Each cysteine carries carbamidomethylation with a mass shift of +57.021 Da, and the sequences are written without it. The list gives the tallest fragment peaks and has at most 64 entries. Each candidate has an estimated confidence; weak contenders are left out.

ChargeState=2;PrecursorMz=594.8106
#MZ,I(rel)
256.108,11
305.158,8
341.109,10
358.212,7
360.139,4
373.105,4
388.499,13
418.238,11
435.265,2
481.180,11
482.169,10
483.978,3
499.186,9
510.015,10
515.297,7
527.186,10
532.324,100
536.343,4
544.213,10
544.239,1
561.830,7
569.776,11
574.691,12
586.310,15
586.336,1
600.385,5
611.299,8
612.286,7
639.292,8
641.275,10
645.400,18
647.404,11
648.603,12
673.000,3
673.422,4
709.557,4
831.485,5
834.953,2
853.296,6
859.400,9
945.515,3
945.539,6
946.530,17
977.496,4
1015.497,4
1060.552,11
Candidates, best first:
1) QDNWIPLFR, probability 99%
PTMs: none | Elemental formula: C56H81N15O14 | Precursor mass error: -1.8 ppm | Explained intensity: 47% | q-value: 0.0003 | Neutral mass: 1187.607 Da
Ion assignments: 305.158 (y2-NH3); 341.109 (b3-NH3); 358.212 (PLF internal); 418.238 (y3-NH3); 435.265 (y3); 515.297 (y4-NH3); 527.186 (b4-NH3); 532.324 (y4); 544.213 (b4); 639.292 (b5-H2O); 645.400 (y5); 831.485 (y6); 945.539 (y7); 1060.552 (y8)

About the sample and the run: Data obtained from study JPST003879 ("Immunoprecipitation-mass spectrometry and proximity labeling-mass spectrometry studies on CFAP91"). Sample organism: Mus musculus. Experimental condition: method: nanoLC-MS/MS, timsTOF Pro. Enzymatic digestion was performed using trypsin.